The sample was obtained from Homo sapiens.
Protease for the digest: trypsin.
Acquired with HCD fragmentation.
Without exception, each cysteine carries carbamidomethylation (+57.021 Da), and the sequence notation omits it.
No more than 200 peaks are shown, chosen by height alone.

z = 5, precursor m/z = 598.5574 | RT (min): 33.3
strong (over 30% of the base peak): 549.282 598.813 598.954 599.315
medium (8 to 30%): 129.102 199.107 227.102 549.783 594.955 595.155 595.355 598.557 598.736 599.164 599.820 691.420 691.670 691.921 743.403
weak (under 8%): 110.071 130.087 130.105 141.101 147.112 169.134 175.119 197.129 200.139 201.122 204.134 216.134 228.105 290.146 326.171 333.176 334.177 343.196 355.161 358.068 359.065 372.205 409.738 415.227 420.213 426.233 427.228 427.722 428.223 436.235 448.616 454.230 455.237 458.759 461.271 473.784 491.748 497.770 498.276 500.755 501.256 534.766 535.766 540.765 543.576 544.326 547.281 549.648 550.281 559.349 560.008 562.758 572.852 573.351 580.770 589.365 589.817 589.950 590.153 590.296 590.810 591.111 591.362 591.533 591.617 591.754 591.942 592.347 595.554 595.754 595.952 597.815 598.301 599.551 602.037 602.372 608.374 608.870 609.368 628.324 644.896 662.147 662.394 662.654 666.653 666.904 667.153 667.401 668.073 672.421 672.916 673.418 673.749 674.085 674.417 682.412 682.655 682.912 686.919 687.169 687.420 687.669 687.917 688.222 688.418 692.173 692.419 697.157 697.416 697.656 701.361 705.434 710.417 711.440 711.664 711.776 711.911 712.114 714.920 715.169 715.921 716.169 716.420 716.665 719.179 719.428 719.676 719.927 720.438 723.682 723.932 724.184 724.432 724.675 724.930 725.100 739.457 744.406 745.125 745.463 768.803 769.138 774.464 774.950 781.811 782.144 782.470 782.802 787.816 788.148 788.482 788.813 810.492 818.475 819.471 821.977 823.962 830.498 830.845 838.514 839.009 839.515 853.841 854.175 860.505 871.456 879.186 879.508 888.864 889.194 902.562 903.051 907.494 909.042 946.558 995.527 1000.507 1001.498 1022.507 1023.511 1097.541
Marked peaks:
147.112: y1 +K
204.134: y2 +G
333.176: y3 +E
461.271: y4 +K
589.365: y5 +K
197.129: y5^3+
818.475: y7 +TQ
409.738: y7^2+
946.558: y8 +K
473.784: y8^2+
572.852: y10^2+ +VV
608.374: y11^2+ +A
672.421: y12^2+ +K
448.616: y12^3+
838.514: y15^2+ +GFK
559.349: y15^3+
902.562: y16^2+ +K
602.037: y16^3+
673.749: y18^3+ +SK
711.440: y19^3+ +I
745.125: y20^3+ +T
768.803: y21^3+ +A
787.816: y22^3+ +G
227.102: b2 +PE
326.171: b3 +V
628.324: b6 +SSK
129.102: y1-H2O
130.087: y1-NH3
420.213: b9-H2O^2+
199.107: a2
594.955: precursor-H2O^5+
595.155: precursor-NH3^5+
598.557: precursor^5+
343.196: int GATI
130.105: y1-H2O isotope
228.105: b2 isotope
334.177: y3 isotope
573.351: y10^2+ isotope
595.355: precursor-NH3^5+ isotope
595.554: precursor-NH3^5+ 2nd isotope
595.754: precursor-NH3^5+ 3rd isotope
602.372: y16^3+ isotope
608.870: y11^2+ isotope
609.368: y11^2+ 2nd isotope
674.085: y18^3+ isotope
674.417: y18^3+ 2nd isotope
711.776: y19^3+ isotope
712.114: y19^3+ 2nd isotope
745.463: y20^3+ isotope
769.138: y21^3+ isotope
788.148: y22^3+ isotope
788.482: y22^3+ 2nd isotope
788.813: y22^3+ 3rd isotope
819.471: y7 isotope
839.009: y15^2+ isotope
839.515: y15^2+ 2nd isotope
Peptide candidates: {"PEVSSKGATISKKGFKKAVVKTQKKEGK": "99%"}
PTMs: none | Calculated mass: 2987.7495 Da | Intensity explained: 27% | Bonds covered: 19 of 27 | Protein: Histone H2B type 1-A (H2BC1, Q96A08) | Order taken from the database: P1-E2, S4-K6, S11-K12, G14-K16, T22-Q23